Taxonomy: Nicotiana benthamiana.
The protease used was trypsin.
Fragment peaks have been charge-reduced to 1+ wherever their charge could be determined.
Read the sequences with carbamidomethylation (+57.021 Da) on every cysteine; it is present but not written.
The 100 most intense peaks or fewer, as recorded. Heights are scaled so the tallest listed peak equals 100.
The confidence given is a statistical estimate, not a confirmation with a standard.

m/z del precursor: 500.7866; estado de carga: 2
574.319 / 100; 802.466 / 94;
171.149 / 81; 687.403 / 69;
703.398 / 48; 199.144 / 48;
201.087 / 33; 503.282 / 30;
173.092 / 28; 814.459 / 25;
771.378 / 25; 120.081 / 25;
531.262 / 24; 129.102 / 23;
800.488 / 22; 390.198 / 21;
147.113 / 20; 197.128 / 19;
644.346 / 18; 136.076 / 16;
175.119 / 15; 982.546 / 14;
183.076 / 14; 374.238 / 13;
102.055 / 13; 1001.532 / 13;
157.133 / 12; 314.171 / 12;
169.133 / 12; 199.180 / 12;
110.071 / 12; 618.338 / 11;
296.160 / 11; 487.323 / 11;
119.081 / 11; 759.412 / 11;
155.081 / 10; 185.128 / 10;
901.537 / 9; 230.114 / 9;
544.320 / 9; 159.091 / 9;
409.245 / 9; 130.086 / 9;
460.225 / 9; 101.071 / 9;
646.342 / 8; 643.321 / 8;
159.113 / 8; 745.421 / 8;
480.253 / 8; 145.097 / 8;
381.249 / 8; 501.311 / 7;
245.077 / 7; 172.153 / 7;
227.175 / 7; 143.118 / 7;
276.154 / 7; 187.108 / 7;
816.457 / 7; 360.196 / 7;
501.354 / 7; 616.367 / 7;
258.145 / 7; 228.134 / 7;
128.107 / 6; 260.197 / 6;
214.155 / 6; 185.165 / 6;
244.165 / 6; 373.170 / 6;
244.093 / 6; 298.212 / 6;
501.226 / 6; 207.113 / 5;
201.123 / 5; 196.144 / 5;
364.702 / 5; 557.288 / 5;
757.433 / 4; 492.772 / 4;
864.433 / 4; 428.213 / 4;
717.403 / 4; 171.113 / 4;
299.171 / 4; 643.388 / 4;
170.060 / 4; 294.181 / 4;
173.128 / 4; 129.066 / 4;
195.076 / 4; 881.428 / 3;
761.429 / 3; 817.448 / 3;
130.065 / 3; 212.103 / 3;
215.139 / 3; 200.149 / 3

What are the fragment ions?
mz,ion
102.055,a1
129.102,y1-H2O
130.086,y1-NH3
147.113,y1
173.092,a2
183.076,b2-H2O
201.087,b2
258.145,y2-H2O
276.154,y2
296.160,b3-H2O
298.212,int(ALL)
299.171,int(ALN)
314.171,b3
373.170,y3-NH3
390.198,y3
409.245,b4-H2O
428.213,int(ALNE)
503.282,y4
557.288,y5-NH3
574.319,y5
687.403,y6
800.488,y7

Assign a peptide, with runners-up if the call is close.
EALLALNEK
Estimated confidence: firm

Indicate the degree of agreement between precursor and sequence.
The m/z calculates to 500.7873, so the error is -1.4 ppm.